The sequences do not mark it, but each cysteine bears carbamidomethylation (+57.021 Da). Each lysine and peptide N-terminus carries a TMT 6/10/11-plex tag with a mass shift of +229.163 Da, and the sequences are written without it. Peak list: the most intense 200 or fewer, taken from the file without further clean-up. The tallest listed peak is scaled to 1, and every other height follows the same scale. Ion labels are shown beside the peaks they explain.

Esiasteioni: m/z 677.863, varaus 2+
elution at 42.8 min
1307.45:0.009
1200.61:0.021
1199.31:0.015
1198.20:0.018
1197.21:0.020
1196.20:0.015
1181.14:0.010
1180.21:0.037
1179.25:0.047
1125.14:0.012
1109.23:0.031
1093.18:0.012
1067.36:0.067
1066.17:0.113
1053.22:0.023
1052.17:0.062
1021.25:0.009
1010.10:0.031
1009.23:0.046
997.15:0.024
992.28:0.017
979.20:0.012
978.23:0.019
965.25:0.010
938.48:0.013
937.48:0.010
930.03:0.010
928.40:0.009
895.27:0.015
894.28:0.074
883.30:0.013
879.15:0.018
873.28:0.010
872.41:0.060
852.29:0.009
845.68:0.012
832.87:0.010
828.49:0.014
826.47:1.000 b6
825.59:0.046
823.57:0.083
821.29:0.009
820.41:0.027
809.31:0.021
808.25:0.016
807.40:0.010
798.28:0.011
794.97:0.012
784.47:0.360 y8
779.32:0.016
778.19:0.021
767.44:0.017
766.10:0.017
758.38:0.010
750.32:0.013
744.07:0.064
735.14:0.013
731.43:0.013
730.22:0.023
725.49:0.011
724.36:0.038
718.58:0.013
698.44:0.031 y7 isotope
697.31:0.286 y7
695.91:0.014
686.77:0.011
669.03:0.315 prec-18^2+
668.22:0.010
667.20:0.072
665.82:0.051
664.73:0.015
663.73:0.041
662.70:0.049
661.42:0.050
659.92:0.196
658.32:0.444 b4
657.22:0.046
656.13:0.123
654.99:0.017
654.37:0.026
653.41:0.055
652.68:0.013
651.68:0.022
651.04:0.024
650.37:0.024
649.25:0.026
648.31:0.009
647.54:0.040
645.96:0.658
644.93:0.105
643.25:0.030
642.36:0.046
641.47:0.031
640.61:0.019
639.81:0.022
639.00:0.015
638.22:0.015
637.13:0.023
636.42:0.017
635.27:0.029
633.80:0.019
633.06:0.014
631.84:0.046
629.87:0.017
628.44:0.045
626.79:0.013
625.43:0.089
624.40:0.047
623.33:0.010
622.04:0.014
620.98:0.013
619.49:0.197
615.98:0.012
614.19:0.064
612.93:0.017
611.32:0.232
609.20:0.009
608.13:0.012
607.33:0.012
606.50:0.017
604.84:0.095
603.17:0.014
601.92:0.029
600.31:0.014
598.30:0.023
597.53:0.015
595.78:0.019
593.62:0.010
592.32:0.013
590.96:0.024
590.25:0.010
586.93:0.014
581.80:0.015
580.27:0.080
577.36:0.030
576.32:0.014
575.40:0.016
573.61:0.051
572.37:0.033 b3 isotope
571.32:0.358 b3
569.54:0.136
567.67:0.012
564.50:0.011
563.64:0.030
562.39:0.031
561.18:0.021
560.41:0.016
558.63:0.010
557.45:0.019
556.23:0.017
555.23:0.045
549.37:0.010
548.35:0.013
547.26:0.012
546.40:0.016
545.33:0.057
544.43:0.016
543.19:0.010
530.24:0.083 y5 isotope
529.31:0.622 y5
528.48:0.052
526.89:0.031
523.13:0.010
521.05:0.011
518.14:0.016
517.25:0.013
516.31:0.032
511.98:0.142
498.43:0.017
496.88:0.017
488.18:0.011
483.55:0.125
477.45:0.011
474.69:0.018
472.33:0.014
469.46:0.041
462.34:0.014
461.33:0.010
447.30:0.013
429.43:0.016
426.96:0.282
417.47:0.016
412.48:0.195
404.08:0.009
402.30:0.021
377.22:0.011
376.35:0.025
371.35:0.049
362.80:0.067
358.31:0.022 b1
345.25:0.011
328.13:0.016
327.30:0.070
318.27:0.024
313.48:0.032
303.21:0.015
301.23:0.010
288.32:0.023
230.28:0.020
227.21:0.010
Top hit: QNVSPAPEGQV
How sure: secure, 98%
Mods: only the fixed ones; Monoisotopic mass: 1353.7091 Da; Matched intensity: 34%; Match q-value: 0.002; Source protein: FHF complex subunit HOOK-interacting protein 2B (FHIP2B, Q86V87); Neutral mass: 1353.711 Da; Residues whose order the peaks leave open: N2-V3, P5-A6, P7-V11

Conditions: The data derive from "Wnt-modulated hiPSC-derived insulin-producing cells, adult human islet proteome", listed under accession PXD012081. The sample under study is from Homo sapiens. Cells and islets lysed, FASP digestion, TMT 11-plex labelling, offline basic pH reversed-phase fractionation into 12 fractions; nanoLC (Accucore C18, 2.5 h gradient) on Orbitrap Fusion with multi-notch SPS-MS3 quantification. Experimental condition: run type: fraction series; material: hiPSC-derived pancreatic endocrine cells and adult pancreatic islets (mixed in TMT pool); extract: basic pH reversed-phase peptide fraction. The proteins underwent trypsin digestion. Instrument used: Orbitrap Fusion. Fragmentation used: CID. Fragment masses are of low resolution, good to about 0.5 m/z.